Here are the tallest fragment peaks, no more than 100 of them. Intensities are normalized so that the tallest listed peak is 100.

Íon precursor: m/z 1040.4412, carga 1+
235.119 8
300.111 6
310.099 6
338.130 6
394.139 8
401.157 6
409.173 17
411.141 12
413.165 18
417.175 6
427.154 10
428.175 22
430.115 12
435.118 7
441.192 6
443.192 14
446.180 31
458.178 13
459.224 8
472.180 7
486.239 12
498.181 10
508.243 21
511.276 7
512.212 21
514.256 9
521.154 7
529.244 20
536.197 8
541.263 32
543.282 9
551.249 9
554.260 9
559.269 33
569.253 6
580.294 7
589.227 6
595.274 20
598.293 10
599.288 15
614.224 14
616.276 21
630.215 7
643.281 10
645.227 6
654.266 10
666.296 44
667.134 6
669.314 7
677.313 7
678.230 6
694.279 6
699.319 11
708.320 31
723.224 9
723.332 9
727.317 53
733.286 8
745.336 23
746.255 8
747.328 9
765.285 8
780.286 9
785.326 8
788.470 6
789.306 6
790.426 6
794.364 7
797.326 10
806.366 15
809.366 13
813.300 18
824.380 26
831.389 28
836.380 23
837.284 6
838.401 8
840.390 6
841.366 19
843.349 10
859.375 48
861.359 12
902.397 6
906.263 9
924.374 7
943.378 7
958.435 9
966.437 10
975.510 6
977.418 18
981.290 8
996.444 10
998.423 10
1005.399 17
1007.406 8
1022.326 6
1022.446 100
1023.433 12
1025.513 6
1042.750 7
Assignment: SETGALGENY [99%]
Chemical formula: C43H65N11O19
Calculated monoisotopic mass: 1039.4458 Da
Precursor error: -11.4 ppm
Intensity explained: 41%
Bond coverage: 8 of 9
Source protein: Protein mono-ADP-ribosyltransferase PARP9 (PARP9, Q8IXQ6)
Protein's organism: Homo sapiens
Fragment annotation: 428.175 [b5-H2O], 446.180 [b5], 541.263 [b6-H2O], 559.269 [b6], 595.274 [y5], 598.293 [b7-H2O], 616.276 [b7], 666.296 [y6], 723.332 [y7], 727.317 [b8-H2O], 745.336 [b8], 806.366 [y8-H2O], 824.380 [y8], 831.389 [a9], 841.366 [b9-H2O], 859.375 [b9], 1022.446 [prec-H2O], 1023.433 [prec-NH3]

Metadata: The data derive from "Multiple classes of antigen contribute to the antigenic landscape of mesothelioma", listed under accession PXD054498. Sample origin: Homo sapiens. Recorded for this sample: material: pleural effusion cells; clinical group: epithelioid malignant pleural mesothelioma; extract: HLA class I peptides (W6/32 immunoprecipitation). No protease step here; the peptides were measured undigested. The measurements were made on Bruker Daltonics timsTOF series.